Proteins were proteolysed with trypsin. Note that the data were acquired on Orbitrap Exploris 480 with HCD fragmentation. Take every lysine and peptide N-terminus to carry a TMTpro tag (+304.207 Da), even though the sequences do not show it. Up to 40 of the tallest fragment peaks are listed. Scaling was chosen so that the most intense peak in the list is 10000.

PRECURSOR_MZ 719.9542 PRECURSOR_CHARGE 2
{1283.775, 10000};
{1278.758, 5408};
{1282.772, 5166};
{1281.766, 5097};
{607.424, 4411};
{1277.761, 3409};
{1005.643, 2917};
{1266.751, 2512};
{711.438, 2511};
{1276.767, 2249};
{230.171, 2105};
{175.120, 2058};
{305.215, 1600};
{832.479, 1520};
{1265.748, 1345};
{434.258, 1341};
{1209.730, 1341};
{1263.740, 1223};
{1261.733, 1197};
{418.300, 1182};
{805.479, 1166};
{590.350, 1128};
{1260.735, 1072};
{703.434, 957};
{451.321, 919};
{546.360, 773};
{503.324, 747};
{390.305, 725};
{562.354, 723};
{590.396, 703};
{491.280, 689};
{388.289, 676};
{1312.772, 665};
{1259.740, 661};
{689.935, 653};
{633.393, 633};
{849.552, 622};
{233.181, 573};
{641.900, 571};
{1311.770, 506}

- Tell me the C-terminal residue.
  Arginine [R].

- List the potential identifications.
  EGVLEKR (prob. 0.99)

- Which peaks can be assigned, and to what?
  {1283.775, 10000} ?;
{1278.758, 5408} ?;
{1282.772, 5166} ?;
{1281.766, 5097} ?;
{607.424, 4411} y_2;
{1277.761, 3409} ?;
{1005.643, 2917} y_6;
{1266.751, 2512} ?;
{711.438, 2511} p-17^2+;
{1276.767, 2249} ?;
{230.171, 2105} ?;
{175.120, 2058} y_1;
{305.215, 1600} tag ion;
{832.479, 1520} b_5;
{1265.748, 1345} ?;
{434.258, 1341} b_1;
{1209.730, 1341} ?;
{1263.740, 1223} ?;
{1261.733, 1197} ?;
{418.300, 1182} ?;
{805.479, 1166} ?;
{590.350, 1128} b_3;
{1260.735, 1072} ?;
{703.434, 957} b_4;
{451.321, 919} ?;
{546.360, 773} ?;
{503.324, 747} y_6^2+;
{390.305, 725} ?;
{562.354, 723} a_3;
{590.396, 703} y_2-17;
{491.280, 689} b_2;
{388.289, 676} ?;
{1312.772, 665} ?;
{1259.740, 661} ?;
{689.935, 653} ?;
{633.393, 633} ?;
{849.552, 622} y_4;
{233.181, 573} ?;
{641.900, 571} ?;
{1311.770, 506} ?

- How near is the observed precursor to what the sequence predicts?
  Referenced to the computed m/z of 719.9473, the error is +9.6 ppm.

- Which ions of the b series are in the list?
  b1, b2, b3, b4 and b5.